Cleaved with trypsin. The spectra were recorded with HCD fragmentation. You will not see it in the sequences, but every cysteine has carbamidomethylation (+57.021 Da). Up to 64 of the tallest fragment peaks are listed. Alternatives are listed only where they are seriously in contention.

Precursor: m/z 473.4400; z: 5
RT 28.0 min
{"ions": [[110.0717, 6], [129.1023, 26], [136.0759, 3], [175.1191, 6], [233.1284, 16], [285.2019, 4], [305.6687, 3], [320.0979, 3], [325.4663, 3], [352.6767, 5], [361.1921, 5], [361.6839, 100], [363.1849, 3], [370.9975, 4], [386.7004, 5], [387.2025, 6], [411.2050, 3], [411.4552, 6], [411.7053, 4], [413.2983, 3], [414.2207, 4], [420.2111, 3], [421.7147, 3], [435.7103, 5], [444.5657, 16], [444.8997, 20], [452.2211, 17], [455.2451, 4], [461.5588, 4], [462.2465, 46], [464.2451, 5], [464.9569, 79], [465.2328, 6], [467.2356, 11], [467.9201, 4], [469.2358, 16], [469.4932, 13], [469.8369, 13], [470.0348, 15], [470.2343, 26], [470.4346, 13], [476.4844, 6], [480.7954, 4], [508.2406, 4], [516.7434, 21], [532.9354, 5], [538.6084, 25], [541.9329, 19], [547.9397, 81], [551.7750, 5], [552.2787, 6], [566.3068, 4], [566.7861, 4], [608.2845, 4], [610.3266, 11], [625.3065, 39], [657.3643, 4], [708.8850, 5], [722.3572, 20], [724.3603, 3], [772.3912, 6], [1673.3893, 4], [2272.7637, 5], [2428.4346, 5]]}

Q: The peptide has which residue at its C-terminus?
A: It is arginine (R).

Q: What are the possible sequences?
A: RKKEDDMETKKDHPYTWR (prob. 90%)

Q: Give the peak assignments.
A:
110.0717,immonium H
136.0759,immonium Y
175.1191,y1
285.2019,b2
352.6767,y5-18^2
361.1921,y2
361.6839,y5^2
386.7004,b6^2
413.2983,b3
444.5657,y10^3
444.8997,y10^3 13C
452.2211,b7^2
462.2465,y3
469.8369,p-18^5
470.0348,p-17^5
470.2343,p-17^5 13C
470.4346,p-17^5 13C2
516.7434,b8^2
547.9397,b13^3
551.7750,y8^2
552.2787,y8^2 13C
608.2845,y4-17
625.3065,y4
657.3643,b5
722.3572,y5
772.3912,b6

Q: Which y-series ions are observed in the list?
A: y1, y2, y3, y4, y5, y8 and y10.

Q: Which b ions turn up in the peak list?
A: b2, b3, b5, b6, b7, b8 and b13.